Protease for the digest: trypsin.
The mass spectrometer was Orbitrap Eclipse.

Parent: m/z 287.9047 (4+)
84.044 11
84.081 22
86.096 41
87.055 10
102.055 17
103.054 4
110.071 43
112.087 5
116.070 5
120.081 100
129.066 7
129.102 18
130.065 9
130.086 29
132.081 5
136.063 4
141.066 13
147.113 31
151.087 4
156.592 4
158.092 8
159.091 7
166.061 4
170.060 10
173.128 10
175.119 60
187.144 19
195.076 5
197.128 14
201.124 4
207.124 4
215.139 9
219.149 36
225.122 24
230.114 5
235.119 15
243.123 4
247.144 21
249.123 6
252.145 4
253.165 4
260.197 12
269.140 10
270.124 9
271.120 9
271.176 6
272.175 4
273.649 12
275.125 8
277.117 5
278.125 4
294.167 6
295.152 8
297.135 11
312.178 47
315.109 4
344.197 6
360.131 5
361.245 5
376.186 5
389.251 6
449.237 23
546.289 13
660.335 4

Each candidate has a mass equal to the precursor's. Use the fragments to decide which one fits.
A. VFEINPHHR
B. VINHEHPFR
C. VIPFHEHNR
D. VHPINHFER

A fits best.

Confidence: near certain, 99%
Peaks accounted for: 175.119 -> y1, 312.178 -> y2, 156.592 -> y2²⁺, 449.237 -> y3, 225.122 -> y3²⁺, 546.289 -> y4, 273.649 -> y4²⁺, 660.335 -> y5, 247.144 -> b2, 376.186 -> b3, 158.092 -> y1-NH3, 294.167 -> y2-H2O, 295.152 -> y2-NH3, 219.149 -> a2, 207.124 -> internal PH-CO, 235.119 -> internal PH, 249.123 -> internal FE-CO, 275.125 -> internal HH, 277.117 -> internal FE, 84.044 -> immonium E-H2O, 86.096 -> immonium L/I, 87.055 -> immonium N, 102.055 -> immonium E, 110.071 -> immonium H, 112.087 -> immonium R-NH3, 120.081 -> immonium F